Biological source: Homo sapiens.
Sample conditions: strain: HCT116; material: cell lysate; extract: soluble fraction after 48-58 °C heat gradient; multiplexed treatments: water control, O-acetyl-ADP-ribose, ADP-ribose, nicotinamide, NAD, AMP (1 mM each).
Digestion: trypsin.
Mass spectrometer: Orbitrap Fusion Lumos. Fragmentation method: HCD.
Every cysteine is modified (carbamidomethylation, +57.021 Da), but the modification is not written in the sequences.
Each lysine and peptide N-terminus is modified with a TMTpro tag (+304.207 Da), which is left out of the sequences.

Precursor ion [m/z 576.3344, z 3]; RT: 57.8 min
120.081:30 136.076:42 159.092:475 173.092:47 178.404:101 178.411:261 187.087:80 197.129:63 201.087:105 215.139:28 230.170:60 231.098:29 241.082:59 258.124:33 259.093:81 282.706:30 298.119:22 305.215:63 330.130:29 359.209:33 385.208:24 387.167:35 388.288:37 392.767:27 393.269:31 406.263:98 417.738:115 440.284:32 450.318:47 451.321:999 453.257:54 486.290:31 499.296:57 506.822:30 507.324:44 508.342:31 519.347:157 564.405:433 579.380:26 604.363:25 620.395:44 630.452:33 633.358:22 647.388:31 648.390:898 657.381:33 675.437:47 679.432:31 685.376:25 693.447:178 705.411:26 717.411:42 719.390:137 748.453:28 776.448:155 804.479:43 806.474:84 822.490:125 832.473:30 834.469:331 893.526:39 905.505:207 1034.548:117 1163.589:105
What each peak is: 451.32 [y1] | 564.41 [y2] | 282.71 [y2²⁺] | 693.45 [y3] | 822.49 [y4] | 893.53 [y5] | 406.26 [b1] | 519.35 [b2] | 648.39 [b3] | 834.47 [b4] | 905.51 [b5] | 1034.55 [b6] | 1163.59 [b7] | 675.44 [y3-H2O] | 804.48 [y4-H2O] | 620.40 [a3] | 806.47 [a4] | 173.09 [int(AE-CO)] | 201.09 [int(AE)] | 231.10 [int(EE-CO)] | 241.08 [int(EE-H2O)] | 258.12 [int(WA)] | 259.09 [int(EE)] | 330.13 [int(AEE)] | 387.17 [int(EWA)] | 159.09 [immonium W] | 305.22 [intact tag]
Best hit: TIEWAEEIK
Estimated probability: 0.99
Modifications: only the fixed ones
Monoisotopic mass: 1725.9798 Da
Intensity explained: 72%
Cleavages seen: 8 of 8
From protein: Ubiquitin-associated protein 1 (UBAP1, Q9NZ09)
Location: 62-70
Measured neutral mass: 1725.981 Da
Residues the ladder does not order: none